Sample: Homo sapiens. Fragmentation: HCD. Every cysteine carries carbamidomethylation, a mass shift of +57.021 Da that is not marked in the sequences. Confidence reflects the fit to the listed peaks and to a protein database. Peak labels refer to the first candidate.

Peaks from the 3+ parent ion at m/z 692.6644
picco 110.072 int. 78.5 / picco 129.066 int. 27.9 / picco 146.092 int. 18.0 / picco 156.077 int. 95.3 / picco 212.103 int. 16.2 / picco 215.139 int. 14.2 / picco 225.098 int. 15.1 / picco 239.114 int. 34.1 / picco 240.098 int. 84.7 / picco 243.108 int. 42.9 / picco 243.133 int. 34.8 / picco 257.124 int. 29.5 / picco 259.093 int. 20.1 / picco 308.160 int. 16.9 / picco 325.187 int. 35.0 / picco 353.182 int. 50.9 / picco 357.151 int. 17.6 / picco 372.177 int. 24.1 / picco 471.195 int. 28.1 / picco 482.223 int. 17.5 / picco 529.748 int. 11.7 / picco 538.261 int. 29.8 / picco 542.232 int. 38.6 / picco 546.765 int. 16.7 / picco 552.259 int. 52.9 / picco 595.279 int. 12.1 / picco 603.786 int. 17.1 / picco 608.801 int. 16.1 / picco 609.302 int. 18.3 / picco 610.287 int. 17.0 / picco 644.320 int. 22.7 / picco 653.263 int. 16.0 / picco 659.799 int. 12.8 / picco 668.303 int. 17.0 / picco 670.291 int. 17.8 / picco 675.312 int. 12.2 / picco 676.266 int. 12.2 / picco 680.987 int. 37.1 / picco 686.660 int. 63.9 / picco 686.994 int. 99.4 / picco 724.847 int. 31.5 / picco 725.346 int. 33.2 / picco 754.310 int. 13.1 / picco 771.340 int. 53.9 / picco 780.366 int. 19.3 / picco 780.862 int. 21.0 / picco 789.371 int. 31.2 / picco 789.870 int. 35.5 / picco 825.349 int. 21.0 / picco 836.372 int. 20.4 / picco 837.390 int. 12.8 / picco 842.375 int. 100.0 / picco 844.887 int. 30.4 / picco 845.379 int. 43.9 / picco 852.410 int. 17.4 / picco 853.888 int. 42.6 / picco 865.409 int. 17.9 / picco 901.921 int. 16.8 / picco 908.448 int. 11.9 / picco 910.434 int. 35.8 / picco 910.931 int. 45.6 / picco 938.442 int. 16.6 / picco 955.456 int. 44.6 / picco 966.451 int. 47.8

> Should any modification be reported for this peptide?
None to report.

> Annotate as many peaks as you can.
y8 = 842.375; prec-17^3+ = 686.994; y1 = 156.077; b2-17 = 240.098; imm. H = 110.072; prec-18^3+ = 686.660; y7 = 771.340; b9-18^2+ = 552.259; b3-17 = 353.182; b8-18 = 966.451; y16^2+ isotope = 910.931; y9 = 955.456; y15-17^2+ = 845.379; y2 = 243.108; y15^2+ = 853.888; y5 = 542.232; y16^2+ = 910.434; y14^2+ isotope = 789.870; IE internal = 243.133; b2-18 = 239.114; y13^2+ isotope = 725.346; y13^2+ = 724.847; y14^2+ = 789.371; y15-18^2+ = 844.887; b2 = 257.124; y4 = 471.195; IEE internal = 372.177; b11-18^2+ = 644.320; y14-17^2+ = 780.862; y8-17 = 825.349; EE internal = 259.093; y14-18^2+ = 780.366; b10-17^2+ = 609.302; y6 = 670.291; y3 = 357.151; b4-17 = 482.223; b7-18 = 852.410; y11^2+ = 603.786; y12^2+ = 668.303; b5-18 = 610.287; y16-17^2+ = 901.921; y10^2+ = 546.765; y9-17 = 938.442; b10-18^2+ = 608.801; y6-17 = 653.263; y2-18 = 225.098; IE-28 internal = 215.139; y7-17 = 754.310; y12-17^2+ = 659.799; y11-17^2+ = 595.279

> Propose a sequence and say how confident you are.
QQIEELENHLATQANNSH
Posterior probability: 99%

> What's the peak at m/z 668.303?
It is y12^2+ at m/z 668.303: the last 12 residues (ENHLATQANNSH), charge 2+.